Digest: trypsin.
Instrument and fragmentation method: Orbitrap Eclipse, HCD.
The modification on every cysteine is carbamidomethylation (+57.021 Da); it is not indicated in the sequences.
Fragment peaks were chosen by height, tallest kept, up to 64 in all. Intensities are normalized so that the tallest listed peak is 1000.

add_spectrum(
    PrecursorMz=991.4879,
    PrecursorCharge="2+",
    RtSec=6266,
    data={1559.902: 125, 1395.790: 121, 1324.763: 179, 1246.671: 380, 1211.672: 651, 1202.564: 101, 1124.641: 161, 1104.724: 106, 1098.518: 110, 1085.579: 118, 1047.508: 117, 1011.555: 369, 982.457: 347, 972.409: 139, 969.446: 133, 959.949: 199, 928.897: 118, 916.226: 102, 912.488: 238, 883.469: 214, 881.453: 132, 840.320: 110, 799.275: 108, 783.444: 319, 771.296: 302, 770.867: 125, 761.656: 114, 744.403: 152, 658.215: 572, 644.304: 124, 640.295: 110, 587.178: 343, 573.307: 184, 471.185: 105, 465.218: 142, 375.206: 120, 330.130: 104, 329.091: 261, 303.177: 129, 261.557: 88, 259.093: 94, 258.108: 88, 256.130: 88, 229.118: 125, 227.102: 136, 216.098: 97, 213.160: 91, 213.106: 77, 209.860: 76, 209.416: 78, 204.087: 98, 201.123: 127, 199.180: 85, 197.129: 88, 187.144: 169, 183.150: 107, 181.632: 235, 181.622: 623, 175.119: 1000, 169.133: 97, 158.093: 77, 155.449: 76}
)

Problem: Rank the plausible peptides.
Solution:
1. (-17.03)-QGCEEAISLVEPLPTPMK, almost certain

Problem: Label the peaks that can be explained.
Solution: b3 329.091, internal EEA 330.130, y3 375.206, y5 573.307, b5 587.178, b6 658.215, b7 771.296, y7 783.444, b8-H2O 840.320, y8 912.488, y9 1011.555, y10 1124.641, y11 1211.672, y12 1324.763, y13 1395.790

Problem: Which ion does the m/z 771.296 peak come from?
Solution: The signal at m/z 771.296 is annotated b7: the first 7 residues (QGCEEAI), charge 1+.

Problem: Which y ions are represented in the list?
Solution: y3, y5, y7, y8, y9, y10, y11, y12 and y13.

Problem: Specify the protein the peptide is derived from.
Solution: Germinal-center associated nuclear protein (Mcm3ap, G3H8X9), residues 271 to 288.